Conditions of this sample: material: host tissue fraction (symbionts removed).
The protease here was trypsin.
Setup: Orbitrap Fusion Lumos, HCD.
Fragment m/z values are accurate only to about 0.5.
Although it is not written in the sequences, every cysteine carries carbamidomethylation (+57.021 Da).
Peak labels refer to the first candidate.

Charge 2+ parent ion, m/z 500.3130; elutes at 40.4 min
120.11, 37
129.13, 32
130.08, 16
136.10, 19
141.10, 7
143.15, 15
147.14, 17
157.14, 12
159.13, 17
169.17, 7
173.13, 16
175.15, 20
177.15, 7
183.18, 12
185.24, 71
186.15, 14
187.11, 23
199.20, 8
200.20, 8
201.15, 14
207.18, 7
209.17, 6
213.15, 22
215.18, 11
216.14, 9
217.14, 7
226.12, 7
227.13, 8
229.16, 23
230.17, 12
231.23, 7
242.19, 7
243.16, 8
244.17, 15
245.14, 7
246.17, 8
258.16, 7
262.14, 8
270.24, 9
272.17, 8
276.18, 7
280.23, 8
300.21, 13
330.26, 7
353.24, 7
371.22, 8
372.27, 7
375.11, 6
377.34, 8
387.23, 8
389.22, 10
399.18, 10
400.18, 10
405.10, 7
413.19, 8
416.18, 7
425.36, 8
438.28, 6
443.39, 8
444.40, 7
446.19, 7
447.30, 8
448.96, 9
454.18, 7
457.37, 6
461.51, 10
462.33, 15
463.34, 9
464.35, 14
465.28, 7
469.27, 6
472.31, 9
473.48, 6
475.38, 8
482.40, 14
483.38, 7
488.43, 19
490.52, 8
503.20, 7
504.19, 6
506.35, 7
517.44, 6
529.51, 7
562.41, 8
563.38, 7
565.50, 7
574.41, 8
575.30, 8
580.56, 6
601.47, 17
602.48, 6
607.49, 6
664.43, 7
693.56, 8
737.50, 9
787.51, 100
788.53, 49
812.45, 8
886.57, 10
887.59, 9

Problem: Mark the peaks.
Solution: 175.15 -> y1+; 276.18 -> y2+; 389.22 -> y3+; 488.43 -> y4+; 601.47 -> y5+; 787.51 -> y7+; 886.57 -> y8+; 213.15 -> b2+; 270.24 -> b3+; 399.18 -> b4+; 157.14 -> y1-H2O+; 258.16 -> y2-H2O+; 185.24 -> a2+; 242.19 -> a3+; 602.48 -> y5+ iso1; 788.53 -> y7+ iso1

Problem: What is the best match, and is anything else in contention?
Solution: LVGEIVLTR (prob. 99%)

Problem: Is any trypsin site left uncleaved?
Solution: Zero.